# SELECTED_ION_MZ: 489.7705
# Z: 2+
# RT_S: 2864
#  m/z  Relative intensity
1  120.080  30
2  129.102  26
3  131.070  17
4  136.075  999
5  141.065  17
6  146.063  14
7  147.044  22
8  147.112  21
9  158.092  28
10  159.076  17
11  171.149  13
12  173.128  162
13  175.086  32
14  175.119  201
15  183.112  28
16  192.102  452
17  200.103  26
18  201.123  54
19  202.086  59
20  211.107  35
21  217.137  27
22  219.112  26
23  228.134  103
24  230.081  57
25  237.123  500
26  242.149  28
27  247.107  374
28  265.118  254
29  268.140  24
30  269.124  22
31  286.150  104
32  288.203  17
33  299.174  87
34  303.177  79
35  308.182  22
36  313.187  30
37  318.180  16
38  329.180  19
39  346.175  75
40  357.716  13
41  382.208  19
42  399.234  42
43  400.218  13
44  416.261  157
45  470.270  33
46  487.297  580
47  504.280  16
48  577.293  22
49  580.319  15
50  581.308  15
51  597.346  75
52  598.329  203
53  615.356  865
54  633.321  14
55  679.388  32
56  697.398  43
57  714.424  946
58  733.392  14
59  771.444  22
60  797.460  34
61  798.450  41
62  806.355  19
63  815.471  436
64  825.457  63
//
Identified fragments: y1 +R 175.12, y2 +Q 303.18, y3 +L 416.26, y4 +A 487.30, y5 +Q 615.36, y5(2+) 308.18, y6 +V 714.42, y6(2+) 357.72, y7 +T 815.47, b2 +YT 265.12, y1-NH3 158.09, y2-NH3 286.15, y3-NH3 399.23, y4-NH3 470.27, y5-NH3 598.33, y6-NH3 697.40, y7-H2O 797.46, y7-NH3 798.45, b2-H2O 247.11, b3-H2O 346.18, a2 237.12, int(TV-CO) 173.13, int(TV-H2O) 183.11, int(QA) 200.10, int(TV) 201.12, int(VQ) 228.13, int(LQ) 242.15, int(QAL) 313.19, int(TVQ) 329.18, int(TVQA) 400.22, immonium Y 136.08
Best candidate: YTVQALQR
Conf.: 0.99
Formula: C43H71N13O13 | Calculated monoisotopic mass: 977.5294 Da | Matched intensity: 83% | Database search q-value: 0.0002 | Measured neutral mass: 977.526 Da | Order not fixed by the main ion series: none

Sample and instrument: The sample under study is from Marchantia polymorpha. The proteins had been digested by trypsin. Run on Orbitrap Exploris 480, fragmented with HCD.